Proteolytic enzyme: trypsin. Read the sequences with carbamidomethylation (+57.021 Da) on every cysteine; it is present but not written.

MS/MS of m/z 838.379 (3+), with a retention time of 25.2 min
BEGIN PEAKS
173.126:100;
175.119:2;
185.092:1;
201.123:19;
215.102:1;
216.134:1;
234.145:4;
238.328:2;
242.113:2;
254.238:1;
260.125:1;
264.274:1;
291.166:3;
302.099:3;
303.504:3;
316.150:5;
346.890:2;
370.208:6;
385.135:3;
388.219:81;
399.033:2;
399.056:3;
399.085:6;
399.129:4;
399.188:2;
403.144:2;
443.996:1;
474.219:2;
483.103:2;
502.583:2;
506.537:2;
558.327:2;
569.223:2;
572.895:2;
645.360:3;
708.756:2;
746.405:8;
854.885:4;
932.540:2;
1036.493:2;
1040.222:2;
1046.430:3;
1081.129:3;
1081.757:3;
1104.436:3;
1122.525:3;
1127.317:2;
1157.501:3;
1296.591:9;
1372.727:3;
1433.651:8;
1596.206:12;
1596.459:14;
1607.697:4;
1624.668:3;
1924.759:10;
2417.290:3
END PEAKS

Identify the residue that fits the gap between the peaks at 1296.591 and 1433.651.
They sit 137.060 apart, and that matches histidine (H) (residue mass 137.059).

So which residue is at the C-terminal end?
The residue is lysine (K).

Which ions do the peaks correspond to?
y2 +SK = 234.15, y3 +G = 291.17, y4 +P = 388.22, y6 +GL = 558.33, y7 +S = 645.36, y8 +T = 746.41, y12 = 1122.53, y14 +SS = 1296.59, y15 +H = 1433.65, y18^2 +TSS = 854.89, b2 +TV = 201.12, b3 +D = 316.15, y2-H2O = 216.13, y4-H2O = 370.21, a2 = 173.13, VD internal = 215.10, PGS internal = 242.11, DGE internal = 302.10, DGET internal = 403.14

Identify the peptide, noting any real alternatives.
TVDGETTTTSSHSSSSSN[Deamidated]TSGLPGSK
ID confidence: 95%